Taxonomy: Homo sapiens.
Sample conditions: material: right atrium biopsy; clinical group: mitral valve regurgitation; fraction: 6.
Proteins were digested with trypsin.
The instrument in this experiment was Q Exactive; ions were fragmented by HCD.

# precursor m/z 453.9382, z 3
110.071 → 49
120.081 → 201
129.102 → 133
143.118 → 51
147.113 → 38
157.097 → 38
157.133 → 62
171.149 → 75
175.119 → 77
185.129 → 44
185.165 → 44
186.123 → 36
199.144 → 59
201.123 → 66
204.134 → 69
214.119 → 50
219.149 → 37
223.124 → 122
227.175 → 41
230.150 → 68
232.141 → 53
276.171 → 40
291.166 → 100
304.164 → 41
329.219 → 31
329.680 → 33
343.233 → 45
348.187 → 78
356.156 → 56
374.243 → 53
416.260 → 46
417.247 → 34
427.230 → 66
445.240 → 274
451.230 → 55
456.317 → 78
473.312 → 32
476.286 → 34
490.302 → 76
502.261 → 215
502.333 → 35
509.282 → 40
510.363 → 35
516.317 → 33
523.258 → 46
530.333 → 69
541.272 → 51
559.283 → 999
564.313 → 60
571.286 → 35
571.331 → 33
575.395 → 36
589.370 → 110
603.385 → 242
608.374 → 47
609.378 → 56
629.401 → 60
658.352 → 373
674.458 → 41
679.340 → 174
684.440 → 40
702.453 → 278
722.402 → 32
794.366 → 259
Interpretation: TKIIFVVGGPGSGK, almost certain
Mods: none
Chemical formula: C63H106N16O17
Error: +0.4 ppm
Share of listed intensity explained: 66%
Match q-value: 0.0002
Protein match: Adenylate kinase isoenzyme 1 (AK1, P00568)
Peak annotations:
120.081 imm(F)
129.102 y(1)-H2O
147.113 y(1)
157.097 VG internal
171.149 VV-CO internal
186.123 y(2)-H2O
199.144 VV internal
204.134 y(2)
214.119 y(5)-H2O(2+)
223.124 y(5)(2+)
227.175 II internal
230.150 b(2)
291.166 y(3)
329.680 y(8)(2+)
343.233 b(3)
348.187 y(4)
374.243 IIF internal
427.230 y(5)-H2O
445.240 y(5)
456.317 b(4)
473.312 IIFV internal
502.261 y(6)
541.272 y(7)-H2O
559.283 y(7)
575.395 a(5)
603.385 b(5)
658.352 y(8)
674.458 a(6)
684.440 b(6)-H2O
702.453 b(6)
Looks chimeric with: IDDIFER, charge 2, m/z 454.23; its peaks: y(1) 175.119, y(2) 304.164, y(3) 451.230, y(4) 564.313, y(5) 679.340, y(6) 794.366